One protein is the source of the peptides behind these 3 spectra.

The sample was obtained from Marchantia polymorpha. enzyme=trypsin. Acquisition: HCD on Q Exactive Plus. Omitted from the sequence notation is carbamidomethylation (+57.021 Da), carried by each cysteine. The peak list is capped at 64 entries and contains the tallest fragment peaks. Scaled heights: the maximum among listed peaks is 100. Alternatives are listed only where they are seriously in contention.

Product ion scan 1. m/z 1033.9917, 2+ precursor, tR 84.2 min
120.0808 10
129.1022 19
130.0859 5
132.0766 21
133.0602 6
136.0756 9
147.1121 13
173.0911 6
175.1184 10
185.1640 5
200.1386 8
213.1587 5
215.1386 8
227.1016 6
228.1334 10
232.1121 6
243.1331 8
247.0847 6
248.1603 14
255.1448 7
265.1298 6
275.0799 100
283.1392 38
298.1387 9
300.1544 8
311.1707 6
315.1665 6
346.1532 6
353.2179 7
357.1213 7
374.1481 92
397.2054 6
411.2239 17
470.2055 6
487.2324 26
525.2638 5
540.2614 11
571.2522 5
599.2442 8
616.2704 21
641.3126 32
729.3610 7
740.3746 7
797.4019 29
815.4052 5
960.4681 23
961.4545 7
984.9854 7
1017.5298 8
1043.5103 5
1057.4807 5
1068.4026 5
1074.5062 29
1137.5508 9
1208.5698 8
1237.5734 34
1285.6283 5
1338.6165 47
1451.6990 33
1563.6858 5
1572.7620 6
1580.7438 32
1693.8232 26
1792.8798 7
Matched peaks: y1+ = 147.1121, y2+ = 248.1603, y3+ = 411.2239, y4+ = 540.2614, y5+ = 641.3126, y6+ = 740.3746, y7+ = 797.4019, y8+ = 960.4681, y9+ = 1074.5062, y10+ = 1237.5734, y11+ = 1338.6165, y12+ = 1451.6990, y13+ = 1580.7438, y14+ = 1693.8232, y15+ = 1792.8798, b2+ = 275.0799, b3+ = 374.1481, b4+ = 487.2324, b5+ = 616.2704, b6+ = 729.3610, y1-H2O+ = 129.1022, y1-NH3+ = 130.0859, y9-NH3+ = 1057.4807, b3-NH3+ = 357.1213, b4-NH3+ = 470.2055, b5-NH3+ = 599.2442, a2+ = 247.0847, a3+ = 346.1532, internal VL-CO = 185.1640, internal VL = 213.1587, internal LT = 215.1386, internal LE = 243.1331, imm. Y = 136.0756
Candidates, best first:
- NCVLELTYNYGVTEYTK, 0.99

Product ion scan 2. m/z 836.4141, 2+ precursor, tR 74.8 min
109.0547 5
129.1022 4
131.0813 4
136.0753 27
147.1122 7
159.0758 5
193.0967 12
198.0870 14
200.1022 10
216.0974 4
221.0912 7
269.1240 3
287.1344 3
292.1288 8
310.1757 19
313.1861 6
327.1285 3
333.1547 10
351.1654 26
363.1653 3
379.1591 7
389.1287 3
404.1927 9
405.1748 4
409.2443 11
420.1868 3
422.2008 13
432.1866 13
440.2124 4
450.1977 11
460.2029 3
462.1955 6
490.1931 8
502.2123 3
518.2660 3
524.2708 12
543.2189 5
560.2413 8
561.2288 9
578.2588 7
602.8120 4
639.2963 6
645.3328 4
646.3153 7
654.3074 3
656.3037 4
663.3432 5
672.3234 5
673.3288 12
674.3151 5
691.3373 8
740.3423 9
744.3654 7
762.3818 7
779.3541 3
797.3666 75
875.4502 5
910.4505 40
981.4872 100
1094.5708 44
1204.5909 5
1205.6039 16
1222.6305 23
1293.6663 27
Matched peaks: y1+ = 147.1122, y2+ = 310.1757, y3+ = 409.2443, y4+ = 524.2708, y5+ = 639.2963, y6+ = 740.3423, y7+ = 797.3666, y8+ = 910.4505, y9+ = 981.4872, y10+ = 1094.5708, y11+ = 1222.6305, y12+ = 1293.6663, b2+ = 159.0758, b3+ = 216.0974, b4+ = 379.1591, b5+ = 450.1977, b6+ = 578.2588, b7+ = 691.3373, b8+ = 762.3818, y1-H2O+ = 129.1022, y7-H2O+ = 779.3541, y11-NH3+ = 1205.6039, y11-H2O++ = 602.8120, b3-H2O+ = 198.0870, b5-H2O+ = 432.1866, b6-H2O+ = 560.2413, b6-NH3+ = 561.2288, b7-H2O+ = 673.3288, b7-NH3+ = 674.3151, b8-H2O+ = 744.3654, a2+ = 131.0813, a4+ = 351.1654, a5+ = 422.2008, a7+ = 663.3432, internal GY-CO = 193.0967, internal AQ = 200.1022, internal GY = 221.0912, internal GYA = 292.1288, internal AQI = 313.1861, internal YAQ = 363.1653, internal GTDD = 389.1287, internal GYAQ = 420.1868, imm. Y = 136.0753
Candidates, best first:
- GTGYAQIAIGTDDVYK, 0.99

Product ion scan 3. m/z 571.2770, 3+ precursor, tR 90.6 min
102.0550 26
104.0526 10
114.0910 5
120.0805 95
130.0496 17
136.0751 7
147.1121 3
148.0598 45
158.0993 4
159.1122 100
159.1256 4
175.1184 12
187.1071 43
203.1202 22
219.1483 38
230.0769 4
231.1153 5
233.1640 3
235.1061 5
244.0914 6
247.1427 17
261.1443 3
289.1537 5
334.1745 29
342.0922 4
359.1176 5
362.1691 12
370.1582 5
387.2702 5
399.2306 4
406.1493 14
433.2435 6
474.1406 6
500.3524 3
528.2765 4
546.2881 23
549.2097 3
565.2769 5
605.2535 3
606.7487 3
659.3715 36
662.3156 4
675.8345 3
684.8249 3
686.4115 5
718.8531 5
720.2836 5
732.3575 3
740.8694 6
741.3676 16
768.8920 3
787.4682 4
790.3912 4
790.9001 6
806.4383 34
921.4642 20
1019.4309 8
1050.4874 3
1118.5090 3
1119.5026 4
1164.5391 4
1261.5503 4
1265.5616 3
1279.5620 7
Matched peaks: y1+ = 148.0598, y2+ = 261.1443, y4+ = 546.2881, y5+ = 659.3715, y6+ = 806.4383, y7+ = 921.4642, y9+ = 1164.5391, y10+ = 1279.5620, b2+ = 187.1071, b3+ = 334.1745, b4+ = 433.2435, b6+ = 662.3156, y1-H2O+ = 130.0496, y4-H2O+ = 528.2765, a2+ = 159.1122, p-H2O+++ = 565.2769, internal VF-CO = 219.1483, internal DN = 230.0769, internal NE = 244.0914, internal VF = 247.1427, internal DNE = 359.1176, internal FVD = 362.1691, internal LRE = 399.2306, imm. E = 102.0550, imm. F = 120.0805
Candidates, best first:
- SVFVDNEDFLRELE, 0.99

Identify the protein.
Lactoylglutathione lyase (AXG93_939s1370, A0A176VLZ5).

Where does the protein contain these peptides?
NCVLELTYNYGVTEYTK (282-298), GTGYAQIAIGTDDVYK (299-314), SVFVDNEDFLRELE (351-364).

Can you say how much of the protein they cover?
Coverage: 47 of 364 residues, 13%.